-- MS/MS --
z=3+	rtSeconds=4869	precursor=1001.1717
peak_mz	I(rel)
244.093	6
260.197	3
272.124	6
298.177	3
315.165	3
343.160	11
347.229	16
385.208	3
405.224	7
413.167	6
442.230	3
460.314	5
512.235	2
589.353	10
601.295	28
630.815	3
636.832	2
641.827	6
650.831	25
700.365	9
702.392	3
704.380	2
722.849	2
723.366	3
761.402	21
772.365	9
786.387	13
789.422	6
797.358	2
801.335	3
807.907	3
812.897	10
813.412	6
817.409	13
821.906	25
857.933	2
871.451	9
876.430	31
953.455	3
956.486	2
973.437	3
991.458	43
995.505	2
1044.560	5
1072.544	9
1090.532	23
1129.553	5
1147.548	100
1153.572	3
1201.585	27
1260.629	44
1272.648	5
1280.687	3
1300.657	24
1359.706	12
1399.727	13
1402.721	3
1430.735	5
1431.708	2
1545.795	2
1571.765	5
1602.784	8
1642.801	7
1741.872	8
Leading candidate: FTRPISSPDAEVVGDAVLGVDN[Deamidated]GDEISLK, firm
PTMs: deamidation on N22 | Elemental formula: C130H209N33O48 | Error: +0.2 ppm | Intensity explained: 88% | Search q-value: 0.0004 | Protein: DNA topoisomerase 1 (topA, A1AZS7) | Protein positions: 622-650
Peaks accounted for: 1147.548 y11, 1260.629 y12, 991.458 y9, 876.430 y8, 601.295 b11 2+, 1201.585 b11, 650.831 b12 2+, 821.906 b16 2+, 1300.657 b12, 1090.532 y10, 761.402 y7, 347.229 y3, 1399.727 b13, 786.387 b15 2+, 1359.706 y13, 343.160 internal-VGDA, 812.897 b16-H2O 2+, 589.353 y5, 871.451 b17 2+, 700.365 b13 2+, 1072.544 b10, 1741.872 b17, 1602.784 y16, 1642.801 b16, 405.224 b3, 272.124 internal-SSP, 244.093 internal-GDA, 413.167 internal-PDAE, 789.422 b7, 641.827 b12-H2O 2+, 1430.735 y14, 1571.765 b15, 460.314 y4, 630.815 y12 2+, 702.392 b6, 260.197 y2, 385.208 internal-PISS, 298.177 internal-PIS, 973.437 y9-H2O, 512.235 internal-PDAEV, 995.505 precursor-NH3 3+, 956.486 b19 2+, 704.380 y6

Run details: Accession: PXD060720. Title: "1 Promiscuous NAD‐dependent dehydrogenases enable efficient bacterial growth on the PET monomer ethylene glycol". The analysed material came from Paracoccus denitrificans SD1. Conditions of this sample: material: cells. The proteins had been digested by trypsin. The instrument was Orbitrap Exploris 480, and the fragmentation method was HCD.